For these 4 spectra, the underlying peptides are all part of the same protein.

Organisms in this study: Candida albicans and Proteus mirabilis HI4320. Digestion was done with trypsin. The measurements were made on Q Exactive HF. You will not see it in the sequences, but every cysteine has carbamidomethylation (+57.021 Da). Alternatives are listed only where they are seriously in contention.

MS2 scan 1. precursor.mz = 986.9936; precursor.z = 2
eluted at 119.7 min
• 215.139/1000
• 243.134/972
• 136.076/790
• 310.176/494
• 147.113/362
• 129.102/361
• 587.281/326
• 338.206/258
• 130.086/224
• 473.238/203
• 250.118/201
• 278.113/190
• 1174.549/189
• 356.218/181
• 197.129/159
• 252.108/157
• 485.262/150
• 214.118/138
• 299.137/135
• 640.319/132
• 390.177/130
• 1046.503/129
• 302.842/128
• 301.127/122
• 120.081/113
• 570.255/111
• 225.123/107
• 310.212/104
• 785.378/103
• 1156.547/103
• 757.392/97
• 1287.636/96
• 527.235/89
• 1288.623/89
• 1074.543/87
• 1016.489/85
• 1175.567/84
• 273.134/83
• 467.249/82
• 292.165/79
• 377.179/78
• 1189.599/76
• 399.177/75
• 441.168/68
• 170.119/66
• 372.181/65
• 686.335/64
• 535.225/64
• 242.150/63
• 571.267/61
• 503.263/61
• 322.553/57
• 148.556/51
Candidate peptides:
* EIIEYHNFQLVNYYK	near certain, 99%
Peak labels: 120.081 [imm(F)], 129.102 [y1-H2O], 130.086 [y1-NH3], 136.076 [imm(Y)], 147.113 [y1], 214.118 [VN internal], 215.139 [a2], 225.123 [b2-H2O], 242.150 [QL internal], 243.134 [b2], 250.118 [NY-CO internal], 252.108 [HN internal], 273.134 [YH-CO internal], 278.113 [NY internal], 292.165 [y2-H2O], 301.127 [YH internal], 310.176 [y2], 338.206 [b3-H2O], 356.218 [b3], 377.179 [VNY internal], 390.177 [NFQ internal], 399.177 [HNF internal], 467.249 [b4-H2O], 473.238 [y3], 485.262 [b4], 503.263 [NFQL internal], 527.235 [HNFQ internal], 570.255 [y4-NH3], 587.281 [y4], 757.392 [a6], 785.378 [b6], 1046.503 [b8], 1156.547 [b9-H2O], 1174.549 [b9], 1287.636 [b10]

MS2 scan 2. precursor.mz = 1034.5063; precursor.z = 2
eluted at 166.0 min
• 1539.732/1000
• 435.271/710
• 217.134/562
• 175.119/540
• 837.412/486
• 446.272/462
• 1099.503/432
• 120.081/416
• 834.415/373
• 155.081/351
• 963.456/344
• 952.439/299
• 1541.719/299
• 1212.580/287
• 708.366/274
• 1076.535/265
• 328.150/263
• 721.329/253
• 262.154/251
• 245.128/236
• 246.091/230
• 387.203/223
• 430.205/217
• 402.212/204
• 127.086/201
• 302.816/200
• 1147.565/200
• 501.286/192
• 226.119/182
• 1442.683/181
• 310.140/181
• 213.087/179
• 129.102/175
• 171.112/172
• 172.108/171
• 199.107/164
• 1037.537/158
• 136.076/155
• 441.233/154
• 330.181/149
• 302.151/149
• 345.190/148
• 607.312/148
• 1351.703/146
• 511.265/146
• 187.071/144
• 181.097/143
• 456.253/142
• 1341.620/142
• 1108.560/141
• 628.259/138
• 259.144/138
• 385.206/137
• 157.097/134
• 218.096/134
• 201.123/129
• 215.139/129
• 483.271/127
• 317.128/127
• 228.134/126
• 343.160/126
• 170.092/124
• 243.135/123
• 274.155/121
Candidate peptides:
* VGAGPFPTELFDETGDFLR	near certain, 99%
Peak labels: 120.081 [imm(F)], 129.102 [a2], 157.097 [b2], 175.119 [y1], 226.119 [AGP internal], 228.134 [b3], 302.151 [GPF internal], 310.140 [PTE-H2O internal], 328.150 [PTE internal], 435.271 [y3], 441.233 [PTEL internal], 511.265 [b6-H2O], 607.312 [y5], 708.366 [y6], 837.412 [y7], 952.439 [y8], 1099.503 [y9], 1212.580 [y10], 1341.620 [y11], 1442.683 [y12], 1539.732 [y13]
Probable co-eluting peptide: LGVDIDNLLCSQPDTGEQALEICDALSR/3 at m/z 1034.83, with 171.112 [b2], 385.206 [b4], 446.272 [y4], 721.329 [y6], 834.415 [y7], 963.456 [y8], 1076.535 [y9]

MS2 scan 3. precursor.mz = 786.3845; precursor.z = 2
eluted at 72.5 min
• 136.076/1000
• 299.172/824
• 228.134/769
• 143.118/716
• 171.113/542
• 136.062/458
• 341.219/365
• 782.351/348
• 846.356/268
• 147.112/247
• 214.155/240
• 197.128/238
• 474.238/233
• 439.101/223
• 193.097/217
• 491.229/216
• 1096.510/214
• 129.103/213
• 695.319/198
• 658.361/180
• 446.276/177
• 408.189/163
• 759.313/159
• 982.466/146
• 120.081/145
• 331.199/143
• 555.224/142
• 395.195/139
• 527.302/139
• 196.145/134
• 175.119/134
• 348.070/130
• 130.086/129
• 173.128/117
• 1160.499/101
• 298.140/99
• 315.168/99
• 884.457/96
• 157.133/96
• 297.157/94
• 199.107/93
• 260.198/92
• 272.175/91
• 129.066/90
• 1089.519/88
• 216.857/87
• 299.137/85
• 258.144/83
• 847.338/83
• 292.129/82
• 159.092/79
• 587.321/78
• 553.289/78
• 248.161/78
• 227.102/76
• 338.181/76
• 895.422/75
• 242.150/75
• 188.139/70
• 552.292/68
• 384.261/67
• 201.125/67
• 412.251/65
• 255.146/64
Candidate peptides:
* AVQINSLSGFCM[+15.9949]TK	near certain, 99%
Peak labels: 120.081 [imm(F)], 129.103 [y1-H2O], 130.086 [y1-NH3], 143.118 [a2], 147.112 [y1], 171.113 [b2], 248.161 [y2], 258.144 [LSG internal], 292.129 [SGF internal], 297.157 [INS-H2O internal], 299.172 [b3], 315.168 [INS internal], 331.199 [y3-CH4SO], 341.219 [VQI internal], 384.261 [a4], 395.195 [y3], 412.251 [b4], 491.229 [y4-CH4SO], 555.224 [y4], 695.319 [y6-CH4SO], 759.313 [y6], 782.351 [y7-CH4SO], 846.356 [y7], 982.466 [y9-CH4SO], 1096.510 [y10-CH4SO], 1160.499 [y10]
Probable co-eluting peptide: ALMVHVGGDNYSDNPEALGGGGAR/3 at m/z 786.37, with 175.119 [y1], 474.238 [y6], 552.292 [b5], 587.321 [y7], 658.361 [y8], 884.457 [y10]

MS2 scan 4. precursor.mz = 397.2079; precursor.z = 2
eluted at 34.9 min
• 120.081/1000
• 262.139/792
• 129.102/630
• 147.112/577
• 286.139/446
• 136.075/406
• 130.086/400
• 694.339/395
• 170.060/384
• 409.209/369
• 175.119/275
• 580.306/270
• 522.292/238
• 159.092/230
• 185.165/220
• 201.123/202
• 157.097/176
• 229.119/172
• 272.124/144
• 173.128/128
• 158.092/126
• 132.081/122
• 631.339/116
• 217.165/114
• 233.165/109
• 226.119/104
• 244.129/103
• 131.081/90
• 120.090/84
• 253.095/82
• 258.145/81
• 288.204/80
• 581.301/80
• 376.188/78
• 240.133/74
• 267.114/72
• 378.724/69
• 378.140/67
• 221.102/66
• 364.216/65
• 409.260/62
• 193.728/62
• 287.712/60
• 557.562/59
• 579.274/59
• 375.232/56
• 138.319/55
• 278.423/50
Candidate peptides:
* VGDLFDK	near certain, 99%
Peak labels: 120.081 [imm(F)], 129.102 [a2], 130.086 [y1-NH3], 147.112 [y1], 157.097 [b2], 201.123 [DL-CO internal], 229.119 [DL internal], 244.129 [a3], 262.139 [y2], 272.124 [b3], 286.139 [GDL internal], 376.188 [DLF internal], 409.209 [y3], 522.292 [y4], 694.339 [y6]

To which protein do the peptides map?
Adenylosuccinate synthetase (purA, B4F271, Proteus mirabilis).

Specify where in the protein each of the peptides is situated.
VGDLFDK (149-155), EIIEYHNFQLVNYYK (164-178), VGAGPFPTELFDETGDFLR (274-292), AVQINSLSGFCMTK (319-332).

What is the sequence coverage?
The protein has 432 residues and they cover 55 of them (13%).